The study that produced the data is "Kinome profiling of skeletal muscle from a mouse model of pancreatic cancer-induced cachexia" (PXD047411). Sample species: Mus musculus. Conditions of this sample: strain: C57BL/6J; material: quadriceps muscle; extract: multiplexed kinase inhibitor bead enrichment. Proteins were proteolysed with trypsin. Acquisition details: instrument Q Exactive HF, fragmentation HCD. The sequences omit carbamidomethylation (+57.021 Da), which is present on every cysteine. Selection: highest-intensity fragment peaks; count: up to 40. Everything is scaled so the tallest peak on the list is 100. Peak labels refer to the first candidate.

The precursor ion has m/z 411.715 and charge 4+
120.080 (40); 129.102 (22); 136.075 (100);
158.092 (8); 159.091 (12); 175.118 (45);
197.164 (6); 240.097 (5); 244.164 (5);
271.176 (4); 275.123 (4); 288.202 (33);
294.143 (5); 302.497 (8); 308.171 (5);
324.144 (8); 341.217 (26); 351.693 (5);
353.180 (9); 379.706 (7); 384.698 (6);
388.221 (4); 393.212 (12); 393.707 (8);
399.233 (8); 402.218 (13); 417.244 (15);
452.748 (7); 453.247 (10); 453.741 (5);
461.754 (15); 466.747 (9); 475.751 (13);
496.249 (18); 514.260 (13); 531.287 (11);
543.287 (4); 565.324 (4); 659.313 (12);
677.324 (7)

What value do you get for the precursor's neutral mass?
1642.831 Da, where the mass equals 4 times (m/z − 1.00728).

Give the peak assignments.
120.080 [F immonium], 136.075 [Y immonium], 158.092 [y1-NH3+], 159.091 [W immonium], 175.118 [y1+], 271.176 [y2-NH3+], 275.123 [int. HH], 288.202 [y2+], 324.144 [int. WH], 351.693 [b5++], 393.212 [b6-H2O++], 393.707 [b6-NH3++], 399.233 [y3-H2O+], 402.218 [b6++], 417.244 [y3+], 466.747 [b7-H2O++], 475.751 [b7++], 514.260 [y4-NH3+], 531.287 [y4+], 565.324 [b4+], 677.324 [y5-NH3+]

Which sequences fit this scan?
KIWHHTFYNELR (confidence 99%)

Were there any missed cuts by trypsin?
Missed after K1; count 1.

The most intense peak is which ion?
The ion observed at m/z 136.075 is Y immonium. It represents the immonium ion of tyrosine.

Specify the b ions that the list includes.
b4, b5, b6 and b7.